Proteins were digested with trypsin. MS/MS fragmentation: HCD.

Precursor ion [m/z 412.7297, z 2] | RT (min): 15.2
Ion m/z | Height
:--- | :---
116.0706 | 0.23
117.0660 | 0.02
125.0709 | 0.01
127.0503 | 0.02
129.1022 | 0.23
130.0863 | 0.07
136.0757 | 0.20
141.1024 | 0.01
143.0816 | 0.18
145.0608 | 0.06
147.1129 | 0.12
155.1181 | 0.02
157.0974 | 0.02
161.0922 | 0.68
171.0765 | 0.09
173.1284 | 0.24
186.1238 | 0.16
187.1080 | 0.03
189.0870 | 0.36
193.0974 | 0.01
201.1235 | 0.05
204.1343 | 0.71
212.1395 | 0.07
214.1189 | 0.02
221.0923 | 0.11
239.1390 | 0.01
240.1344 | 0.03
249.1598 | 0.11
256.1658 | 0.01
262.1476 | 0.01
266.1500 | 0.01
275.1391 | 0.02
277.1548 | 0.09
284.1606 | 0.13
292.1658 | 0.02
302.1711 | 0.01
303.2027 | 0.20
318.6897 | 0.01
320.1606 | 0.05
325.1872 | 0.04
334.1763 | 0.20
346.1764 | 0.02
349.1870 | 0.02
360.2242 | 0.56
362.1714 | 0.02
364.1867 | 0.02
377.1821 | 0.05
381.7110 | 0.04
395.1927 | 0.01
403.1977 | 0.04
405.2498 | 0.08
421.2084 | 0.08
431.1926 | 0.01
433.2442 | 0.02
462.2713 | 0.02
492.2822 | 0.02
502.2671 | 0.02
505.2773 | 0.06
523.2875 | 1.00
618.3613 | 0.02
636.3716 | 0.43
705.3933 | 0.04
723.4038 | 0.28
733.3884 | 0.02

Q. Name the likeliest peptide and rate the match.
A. TSIYGVGK (confident, 99%)

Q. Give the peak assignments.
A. 129.1022 -> y1-H2O, 130.0863 -> y1-NH3, 136.0757 -> immonium Y, 147.1129 -> y1, 157.0974 -> int. GV, 161.0922 -> a2, 171.0765 -> b2-H2O, 173.1284 -> int. SI-CO, 186.1238 -> y2-H2O, 187.1080 -> y2-NH3, 189.0870 -> b2, 193.0974 -> int. YG-CO, 201.1235 -> int. SI, 204.1343 -> y2, 214.1189 -> int. GVG, 221.0923 -> int. YG, 249.1598 -> int. IY-CO, 262.1476 -> y5++, 277.1548 -> int. IY, 284.1606 -> b3-H2O, 302.1711 -> b3, 303.2027 -> y3, 318.6897 -> y6++, 320.1606 -> int. YGV, 334.1763 -> int. IYG, 346.1764 -> int. SIY-H2O, 360.2242 -> y4, 364.1867 -> int. SIY, 377.1821 -> int. YGVG, 421.2084 -> int. SIYG, 433.2442 -> int. IYGV, 523.2875 -> y5, 636.3716 -> y6, 705.3933 -> y7-H2O, 723.4038 -> y7

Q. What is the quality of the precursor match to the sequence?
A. Theory gives m/z 412.7293; the error is then +1.1 ppm.